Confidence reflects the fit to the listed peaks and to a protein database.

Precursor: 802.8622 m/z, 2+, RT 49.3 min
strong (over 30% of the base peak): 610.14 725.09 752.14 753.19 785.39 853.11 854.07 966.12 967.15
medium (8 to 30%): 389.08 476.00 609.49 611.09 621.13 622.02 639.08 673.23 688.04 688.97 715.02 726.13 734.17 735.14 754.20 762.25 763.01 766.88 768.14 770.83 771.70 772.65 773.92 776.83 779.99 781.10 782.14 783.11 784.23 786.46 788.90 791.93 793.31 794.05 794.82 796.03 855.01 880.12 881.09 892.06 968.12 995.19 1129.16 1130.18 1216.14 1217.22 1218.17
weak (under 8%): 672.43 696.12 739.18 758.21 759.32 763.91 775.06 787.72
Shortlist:
1) M(+15.99)LQSYLGADC(+57.02)FQR, probability 99%
PTMs: oxidation on M1 and carbamidomethylation on C10; Error: -1.5 ppm; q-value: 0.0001; Order not fixed by the main ion series: M1-L2, G7-A8, C10-R13
Annotated peaks: 610.14 -> y4, 725.09 -> y5, 853.11 -> y7, 966.12 -> y8, 1129.16 -> y9, 672.43 -> y11(2+), 389.08 -> b3, 476.00 -> b4, 639.08 -> b5, 752.14 -> b6, 880.12 -> b8, 995.19 -> b9, 621.13 -> b5-18, 734.17 -> b6-18, 735.14 -> b6-17, 726.13 -> y5 isotope, 854.07 -> y7 isotope, 1130.18 -> y9 isotope

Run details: The digesting enzyme was trypsin. The experiment used CID for fragmentation. Expect fragment mass errors of up to 0.5 m/z.